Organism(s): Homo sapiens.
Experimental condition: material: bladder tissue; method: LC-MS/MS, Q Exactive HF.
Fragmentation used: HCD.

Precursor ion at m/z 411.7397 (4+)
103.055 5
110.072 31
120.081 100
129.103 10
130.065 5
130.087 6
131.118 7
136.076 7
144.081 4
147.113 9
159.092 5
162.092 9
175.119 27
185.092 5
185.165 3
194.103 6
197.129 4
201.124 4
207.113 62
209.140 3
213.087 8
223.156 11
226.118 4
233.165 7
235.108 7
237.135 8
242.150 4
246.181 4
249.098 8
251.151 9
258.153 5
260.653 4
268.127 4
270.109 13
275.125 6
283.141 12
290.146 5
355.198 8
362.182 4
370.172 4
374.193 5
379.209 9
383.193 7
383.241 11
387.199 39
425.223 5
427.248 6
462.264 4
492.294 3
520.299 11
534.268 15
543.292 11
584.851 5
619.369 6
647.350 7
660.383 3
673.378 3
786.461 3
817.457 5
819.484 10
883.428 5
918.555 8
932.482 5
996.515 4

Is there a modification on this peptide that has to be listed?
No, there is none to report.

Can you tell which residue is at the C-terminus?
Lysine, K.

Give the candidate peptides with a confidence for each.
SFIQHIVSLVHHVK - near certain, 99%

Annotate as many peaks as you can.
120.081 → imm F
207.113 → a2
110.072 → imm H
383.241 → y3
520.299 → y4
223.156 → internal HI-28
129.103 → y1-18
819.484 → y7
379.209 → internal IQH
147.113 → y1
251.151 → internal HI
918.555 → y8
237.135 → internal VH
235.108 → b2
130.087 → y1-17
619.369 → y5
275.125 → internal HH
374.193 → internal VHH
584.851 → y10^2+
242.150 → internal IQ
260.653 → y4^2+
201.124 → internal SL
246.181 → y2
209.140 → internal VH-28
492.294 → internal IQHI

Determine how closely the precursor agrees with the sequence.
theoretical_mz=411.7400; error=-0.6 ppm.